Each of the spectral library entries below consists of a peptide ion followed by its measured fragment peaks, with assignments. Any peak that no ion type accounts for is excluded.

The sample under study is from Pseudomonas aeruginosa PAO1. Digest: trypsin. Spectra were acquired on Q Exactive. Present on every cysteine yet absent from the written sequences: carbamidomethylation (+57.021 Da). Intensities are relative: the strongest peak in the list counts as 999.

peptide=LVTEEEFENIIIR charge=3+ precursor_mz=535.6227
158.092	34	y1-NH3
175.118	392	y1
183.113	26	int. VT-H2O
185.164	502	a2
199.180	74	int. II-CO
200.139	86	int. NI-CO
201.123	30	int. VT
203.102	213	int. TE-CO
213.087	86	int. TE-H2O
213.159	224	b2
226.081	23	int. EN-H2O
227.175	64	int. II
228.134	38	int. NI
231.096	245	int. TE
241.081	98	int. EE-H2O
244.093	21	int. EN
249.123	86	int. EF-CO
259.090	116	int. EE
271.176	146	y2-NH3
277.118	111	int. EF
288.202	443	y2
296.196	34	b3-H2O
342.130	32	int. TEE-H2O
360.139	187	int. TEE
370.125	31	int. EEE-H2O
384.260	36	y3-NH3
388.132	45	int. EEE
391.159	23	int. FEN
401.286	999	y3
425.239	40	b4-H2O
443.248	27	b4
489.181	125	int. TEEE
514.369	318	y4
554.281	36	b5-H2O
572.294	36	b5
611.386	82	y5-NH3
628.413	615	y5
683.326	62	b6-H2O
701.337	91	b6
739.448	83	y6-H2O
740.427	140	y6-NH3
757.457	204	y6
887.501	32	y7-NH3
904.520	167	y7
1033.571	66	y8
1145.594	35	y9-NH3
1162.614	116	y9
Probability correct: 99%

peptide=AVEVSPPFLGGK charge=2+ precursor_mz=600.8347
171.112	686	b2
187.106	41	y2-NH3
201.123	255	int. VE-CO
211.107	39	int. VE-H2O
217.133	32	int. PF-CO
229.118	189	int. VE
245.127	44	int. PF
261.155	131	y3
300.154	465	b3
342.181	39	int. PPF
358.208	242	y7²⁺
374.238	135	y4
429.211	44	int. SPPF
455.264	54	int. PPFL
521.306	40	y5
618.366	276	y6
715.411	999	y7
802.444	609	y8
901.503	125	y9
1013.530	139	y10-NH3
1030.552	107	y10
Probability correct: 99%